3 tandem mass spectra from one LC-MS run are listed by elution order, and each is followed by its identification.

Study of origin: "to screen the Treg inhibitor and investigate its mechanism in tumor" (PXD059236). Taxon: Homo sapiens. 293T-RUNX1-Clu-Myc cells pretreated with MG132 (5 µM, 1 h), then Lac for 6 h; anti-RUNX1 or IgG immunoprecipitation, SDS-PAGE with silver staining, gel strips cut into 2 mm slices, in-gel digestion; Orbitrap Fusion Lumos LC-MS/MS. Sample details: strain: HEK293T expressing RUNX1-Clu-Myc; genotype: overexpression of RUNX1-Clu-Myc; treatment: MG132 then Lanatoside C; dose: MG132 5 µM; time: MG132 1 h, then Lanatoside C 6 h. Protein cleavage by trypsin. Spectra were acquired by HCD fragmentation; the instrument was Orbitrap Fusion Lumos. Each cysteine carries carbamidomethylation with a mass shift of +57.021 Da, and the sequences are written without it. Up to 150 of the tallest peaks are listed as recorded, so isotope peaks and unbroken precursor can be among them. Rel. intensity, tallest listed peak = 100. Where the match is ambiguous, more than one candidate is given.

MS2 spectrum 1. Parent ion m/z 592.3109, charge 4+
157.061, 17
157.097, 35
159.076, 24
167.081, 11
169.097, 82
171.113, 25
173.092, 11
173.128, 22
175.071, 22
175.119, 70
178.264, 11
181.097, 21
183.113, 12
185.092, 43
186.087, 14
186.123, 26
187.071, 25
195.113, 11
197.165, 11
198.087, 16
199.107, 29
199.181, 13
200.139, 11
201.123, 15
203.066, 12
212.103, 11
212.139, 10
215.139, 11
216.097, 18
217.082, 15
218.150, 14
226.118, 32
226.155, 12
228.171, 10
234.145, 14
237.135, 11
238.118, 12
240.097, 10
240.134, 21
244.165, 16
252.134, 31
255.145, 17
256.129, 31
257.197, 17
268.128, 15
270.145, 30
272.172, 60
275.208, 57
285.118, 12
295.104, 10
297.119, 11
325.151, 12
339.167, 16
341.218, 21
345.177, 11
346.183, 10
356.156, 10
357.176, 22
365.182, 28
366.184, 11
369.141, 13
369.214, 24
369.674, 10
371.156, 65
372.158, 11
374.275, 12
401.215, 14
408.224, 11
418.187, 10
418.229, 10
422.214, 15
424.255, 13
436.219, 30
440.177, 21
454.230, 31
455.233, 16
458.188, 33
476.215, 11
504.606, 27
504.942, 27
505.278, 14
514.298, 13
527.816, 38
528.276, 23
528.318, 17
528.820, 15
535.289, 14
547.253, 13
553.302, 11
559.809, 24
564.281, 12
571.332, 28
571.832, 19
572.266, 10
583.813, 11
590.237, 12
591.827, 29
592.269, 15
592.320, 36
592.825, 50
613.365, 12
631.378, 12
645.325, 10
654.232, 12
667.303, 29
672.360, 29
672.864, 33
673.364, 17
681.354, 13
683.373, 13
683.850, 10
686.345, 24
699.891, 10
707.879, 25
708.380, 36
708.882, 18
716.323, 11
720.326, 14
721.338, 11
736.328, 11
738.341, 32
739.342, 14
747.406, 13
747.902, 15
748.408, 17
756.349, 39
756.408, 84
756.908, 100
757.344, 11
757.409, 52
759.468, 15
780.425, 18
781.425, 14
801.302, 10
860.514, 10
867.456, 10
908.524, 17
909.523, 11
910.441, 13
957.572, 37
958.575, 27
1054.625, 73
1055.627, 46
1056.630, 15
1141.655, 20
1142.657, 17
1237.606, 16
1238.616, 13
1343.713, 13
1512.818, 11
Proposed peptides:
- SSQPSPTAVPASDSPPTKQEVKK - firm, 99%
Protein match: MAP7 domain-containing protein 1 (MAP7D1, Q3KQU3) | Residues: 112-134 | Stretches of unproven order: Q3-A8, S12-D13, Q19-E20
Ion assignments: 157.06 -> b2-H2O, 175.07 -> b2, 238.12 -> int. PAS-H2O, 252.13 -> int. PTA-H2O, 256.13 -> int. PAS, 257.20 -> y2-H2O, 270.15 -> int. PTA, 275.21 -> y2, 285.12 -> b3-H2O, 339.17 -> int. QEV-H2O, 357.18 -> int. QEV, 369.21 -> int. PTAV, 371.16 -> int. PASD, 372.16 -> int. PASD isotope, 374.28 -> y3, 424.26 -> int. PPTK, 454.23 -> int. PSPTA, 455.23 -> int. PSPTA isotope, 458.19 -> int. PASDS, 504.61 -> y14^3+, 504.94 -> y14^3+ isotope, 505.28 -> y14^3+ 2nd isotope, 527.82 -> y9^2+, 528.32 -> y9^2+ isotope, 528.82 -> y9^2+ 2nd isotope, 571.33 -> y10^2+, 571.83 -> y10^2+ isotope, 613.37 -> y5-H2O, 631.38 -> y5, 667.30 -> b7-H2O, 672.36 -> y12^2+, 672.86 -> y12^2+ isotope, 673.36 -> y12^2+ 2nd isotope, 681.35 -> int. PPTKQE, 683.37 -> int. PTKQEV, 707.88 -> y13^2+, 708.38 -> y13^2+ isotope, 708.88 -> y13^2+ 2nd isotope, 738.34 -> b8-H2O, 739.34 -> b8-H2O isotope, 747.41 -> y14-H2O^2+, 747.90 -> y14-H2O^2+ isotope, 748.41 -> y14-H2O^2+ 2nd isotope, 756.35 -> b8, 756.41 -> y14^2+, 756.91 -> y14^2+ isotope, 757.41 -> y14^2+ 2nd isotope, 759.47 -> y6, 860.51 -> y7, 957.57 -> y8, 958.58 -> y8 isotope, 1054.63 -> y9, 1055.63 -> y9 isotope, 1056.63 -> y9 2nd isotope, 1141.66 -> y10, 1142.66 -> y10 isotope, 1343.71 -> y12

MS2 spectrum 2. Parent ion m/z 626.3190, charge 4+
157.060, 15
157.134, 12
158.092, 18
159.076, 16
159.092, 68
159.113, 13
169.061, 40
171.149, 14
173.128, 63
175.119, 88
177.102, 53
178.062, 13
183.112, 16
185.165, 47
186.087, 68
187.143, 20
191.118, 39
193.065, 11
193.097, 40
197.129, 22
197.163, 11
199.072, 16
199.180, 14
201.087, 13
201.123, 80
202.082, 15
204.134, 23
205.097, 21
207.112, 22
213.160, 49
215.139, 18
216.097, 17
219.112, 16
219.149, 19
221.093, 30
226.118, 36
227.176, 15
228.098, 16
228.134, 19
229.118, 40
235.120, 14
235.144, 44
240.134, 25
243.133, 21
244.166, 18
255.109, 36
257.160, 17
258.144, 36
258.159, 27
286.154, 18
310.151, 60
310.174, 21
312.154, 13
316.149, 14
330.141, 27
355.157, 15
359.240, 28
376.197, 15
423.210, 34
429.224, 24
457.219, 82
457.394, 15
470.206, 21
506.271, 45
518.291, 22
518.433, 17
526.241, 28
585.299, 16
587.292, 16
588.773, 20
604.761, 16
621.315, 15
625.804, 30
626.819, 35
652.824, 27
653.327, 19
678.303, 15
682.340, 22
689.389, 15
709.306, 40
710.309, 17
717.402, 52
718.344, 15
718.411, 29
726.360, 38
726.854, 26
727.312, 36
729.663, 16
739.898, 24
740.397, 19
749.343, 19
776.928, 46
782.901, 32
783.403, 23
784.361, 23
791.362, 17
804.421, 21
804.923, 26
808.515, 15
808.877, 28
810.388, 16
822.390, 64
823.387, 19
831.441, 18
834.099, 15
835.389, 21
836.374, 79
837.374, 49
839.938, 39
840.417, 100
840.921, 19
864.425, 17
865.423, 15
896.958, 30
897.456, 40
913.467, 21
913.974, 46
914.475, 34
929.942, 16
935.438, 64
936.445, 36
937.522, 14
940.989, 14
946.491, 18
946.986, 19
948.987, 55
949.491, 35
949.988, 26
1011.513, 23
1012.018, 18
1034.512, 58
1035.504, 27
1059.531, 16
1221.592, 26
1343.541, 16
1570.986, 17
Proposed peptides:
- GQSLGYAFAEFQEHEHALKALR - good, 90%
Protein match: RNA-binding protein 28 (RBM28, Q9NW13) | Residues: 537-558 | Stretches of unproven order: G1-Q2, S3-Y6, F11-E15, H16-K19, A20-L21
Ion assignments: 158.09 -> a2, 169.06 -> b2-NH3, 175.12 -> y1, 186.09 -> b2, 255.11 -> b3-H2O, 359.24 -> y3, 739.90 -> y12^2+, 740.40 -> y12^2+ isotope, 804.42 -> y13^2+, 804.92 -> y13^2+ isotope, 808.52 -> y7, 839.94 -> y14^2+, 913.47 -> y15^2+, 913.97 -> y15^2+ isotope, 914.48 -> y15^2+ 2nd isotope, 948.99 -> y16^2+, 949.49 -> y16^2+ isotope, 949.99 -> y16^2+ 2nd isotope

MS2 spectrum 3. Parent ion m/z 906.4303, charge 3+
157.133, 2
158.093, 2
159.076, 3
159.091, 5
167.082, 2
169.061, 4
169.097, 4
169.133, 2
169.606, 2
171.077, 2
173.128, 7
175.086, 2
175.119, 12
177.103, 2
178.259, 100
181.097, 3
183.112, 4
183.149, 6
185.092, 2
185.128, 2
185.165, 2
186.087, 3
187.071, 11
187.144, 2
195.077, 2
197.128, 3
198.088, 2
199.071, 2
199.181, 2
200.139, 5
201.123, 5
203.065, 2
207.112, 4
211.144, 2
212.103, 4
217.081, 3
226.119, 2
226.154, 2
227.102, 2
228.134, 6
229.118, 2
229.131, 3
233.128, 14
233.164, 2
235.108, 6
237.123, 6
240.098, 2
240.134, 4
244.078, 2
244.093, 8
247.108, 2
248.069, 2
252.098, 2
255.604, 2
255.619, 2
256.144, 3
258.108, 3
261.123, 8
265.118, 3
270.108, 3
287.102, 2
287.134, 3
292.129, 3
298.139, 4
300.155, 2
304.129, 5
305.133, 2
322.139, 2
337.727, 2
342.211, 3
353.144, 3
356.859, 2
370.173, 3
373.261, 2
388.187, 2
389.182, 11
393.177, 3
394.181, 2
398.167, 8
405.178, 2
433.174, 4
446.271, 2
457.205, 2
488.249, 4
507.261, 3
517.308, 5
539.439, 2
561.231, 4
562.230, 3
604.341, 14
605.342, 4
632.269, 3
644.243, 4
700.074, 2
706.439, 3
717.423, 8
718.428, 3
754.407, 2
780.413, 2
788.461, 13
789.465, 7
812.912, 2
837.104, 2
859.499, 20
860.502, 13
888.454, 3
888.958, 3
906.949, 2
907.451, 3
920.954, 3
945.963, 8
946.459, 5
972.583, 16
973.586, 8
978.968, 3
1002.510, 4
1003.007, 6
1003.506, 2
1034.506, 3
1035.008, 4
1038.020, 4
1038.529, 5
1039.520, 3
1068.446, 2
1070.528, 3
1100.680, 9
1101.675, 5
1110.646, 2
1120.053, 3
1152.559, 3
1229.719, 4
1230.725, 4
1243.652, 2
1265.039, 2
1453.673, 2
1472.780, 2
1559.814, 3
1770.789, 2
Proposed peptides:
- AGEGTYALDSESCM(+15.99)EKLAALSASLAR - good, 90%
Protein match: Pescadillo homolog (PES1, O00541) | Residues: 260-285 | Stretches of unproven order: A1-E3, G4-A7, L8-M14, S23-A25
Ion assignments: 158.09 -> y1-NH3, 175.12 -> y1, 229.13 -> y2-NH3, 240.10 -> b3-H2O, 244.09 -> int. GEG, 258.11 -> b3, 300.16 -> int. ALD, 304.13 -> int. GTY-H2O, 305.13 -> int. GTY-H2O isotope, 322.14 -> int. GTY, 342.21 -> y3-NH3, 393.18 -> int. GTYA, 394.18 -> int. GTYA isotope, 398.17 -> b5-H2O, 405.18 -> int. M(+15.99)EK, 446.27 -> y4, 517.31 -> y5, 561.23 -> b6-H2O, 562.23 -> b6-H2O isotope, 604.34 -> y6, 605.34 -> y6 isotope, 632.27 -> b7-H2O, 717.42 -> y7, 718.43 -> y7 isotope, 788.46 -> y8, 789.47 -> y8 isotope, 859.50 -> y9, 860.50 -> y9 isotope, 972.58 -> y10, 973.59 -> y10 isotope, 1002.51 -> y19-CH4SO^2+, 1003.01 -> y19-CH4SO^2+ isotope, 1003.51 -> y19-CH4SO^2+ 2nd isotope, 1034.51 -> y19^2+, 1035.01 -> y19^2+ isotope, 1100.68 -> y11, 1101.68 -> y11 isotope, 1229.72 -> y12, 1230.73 -> y12 isotope, 1472.78 -> y14-CH4SO, 1559.81 -> y15-CH4SO